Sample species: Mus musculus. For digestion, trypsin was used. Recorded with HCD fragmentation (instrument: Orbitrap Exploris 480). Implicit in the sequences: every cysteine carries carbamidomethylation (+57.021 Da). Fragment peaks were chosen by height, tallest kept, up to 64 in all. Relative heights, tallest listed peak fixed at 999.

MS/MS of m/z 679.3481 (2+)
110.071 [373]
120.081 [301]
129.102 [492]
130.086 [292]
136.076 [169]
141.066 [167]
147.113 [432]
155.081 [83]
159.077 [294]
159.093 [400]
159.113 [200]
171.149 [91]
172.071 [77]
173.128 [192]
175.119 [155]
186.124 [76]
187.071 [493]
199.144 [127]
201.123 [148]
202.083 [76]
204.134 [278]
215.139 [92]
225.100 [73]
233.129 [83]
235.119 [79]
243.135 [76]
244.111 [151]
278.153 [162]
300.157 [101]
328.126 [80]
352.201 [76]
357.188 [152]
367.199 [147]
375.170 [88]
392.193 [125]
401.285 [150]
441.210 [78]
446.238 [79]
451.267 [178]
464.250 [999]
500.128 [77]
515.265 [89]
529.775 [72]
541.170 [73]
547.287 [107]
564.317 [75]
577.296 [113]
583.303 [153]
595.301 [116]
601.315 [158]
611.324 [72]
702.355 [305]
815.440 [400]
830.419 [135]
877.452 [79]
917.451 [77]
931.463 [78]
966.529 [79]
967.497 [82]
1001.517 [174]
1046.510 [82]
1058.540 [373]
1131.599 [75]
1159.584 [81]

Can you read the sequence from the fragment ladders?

Precursor record: m/z 679.3481 | charge 2+ | neutral mass 1356.682 Da.

Reading from the C-terminal end, the y series starts at water plus a proton (19.018):
y1 147.113: +128.095 = K
y2 204.134: +57.021 = G
y3 367.199: +163.065 = Y
y4 464.250: +97.051 = P
y6 702.355: +238.105 = tentatively H + T, order unknown
y7 815.440: +113.085 = L/I
y8 1001.517: +186.077 = W
y9 1058.540: +57.023 = G
From the end of the y ladder to the whole peptide (MH+): 299.15 = tentatively L/I + W, order unknown

Beginning at a proton (1.007), read the b ions from the N-terminus:
b(n) 187.071: +186.064 = tentatively W, or A + D, or E + G, order unknown
b(n) 300.157: +113.086 = L/I

Partial sequence: <186.064>LGWL<238.105>PYGK. Each L may be isoleucine.

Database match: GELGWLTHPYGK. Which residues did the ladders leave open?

GE weighs 186.064, for the gap of 186.064.
TH weighs 238.107, for the gap of 238.105.
Total: 1356.683 Da calculated, 1356.682 Da from the precursor.

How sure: firm
Marked peaks:
110.07 → immonium H
129.10 → y1-H2O
130.09 → y1-NH3
136.08 → immonium Y
147.11 → y1
159.08 → a2
159.09 → immonium W
186.12 → y2-H2O
187.07 → b2
204.13 → y2
215.14 → internal LT
235.12 → internal HP
243.14 → internal EL
300.16 → b3
352.20 → internal LTH
367.20 → y3
446.24 → y4-H2O
464.25 → y4
529.78 → y9++
702.36 → y6
815.44 → y7
1001.52 → y8
1058.54 → y9